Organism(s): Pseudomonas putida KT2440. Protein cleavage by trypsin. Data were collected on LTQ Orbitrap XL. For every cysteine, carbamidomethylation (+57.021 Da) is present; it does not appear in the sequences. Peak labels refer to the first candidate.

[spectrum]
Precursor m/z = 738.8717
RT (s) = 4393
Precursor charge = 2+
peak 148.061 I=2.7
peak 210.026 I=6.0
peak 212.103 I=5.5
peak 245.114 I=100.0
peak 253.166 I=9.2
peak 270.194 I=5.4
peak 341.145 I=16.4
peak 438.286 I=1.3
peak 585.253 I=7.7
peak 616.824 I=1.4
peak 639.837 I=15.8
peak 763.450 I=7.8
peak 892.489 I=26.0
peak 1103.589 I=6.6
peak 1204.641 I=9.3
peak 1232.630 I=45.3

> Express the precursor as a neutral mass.
1475.729 Da, which is the difference m/z − 1.00728 multiplied by 2.

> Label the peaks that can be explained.
148.061 y1 +E, 245.114 y2 +P, 585.253 y5 +PNE, 270.194 b2 +LR, 438.286 b4 +PA, 763.450 b7 +PVE, 892.489 b8 +E, 1103.589 b10 +PN, 1232.630 b11 +E, 616.824 b11++, 253.166 b2-NH3, 1204.641 a11, 212.103 int. PN, 341.145 int. EPN

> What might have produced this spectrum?
LRPAPVEEPNEPE [secure, 99%]

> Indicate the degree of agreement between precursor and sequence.
The calculated m/z equals 738.8701; accordingly, the error equals +2.2 ppm.

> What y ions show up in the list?
y1, y2 and y5.

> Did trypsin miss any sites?
None present.

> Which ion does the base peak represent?
The identity of the m/z 245.114 peak is y2: the last 2 residues (PE), charge 1+.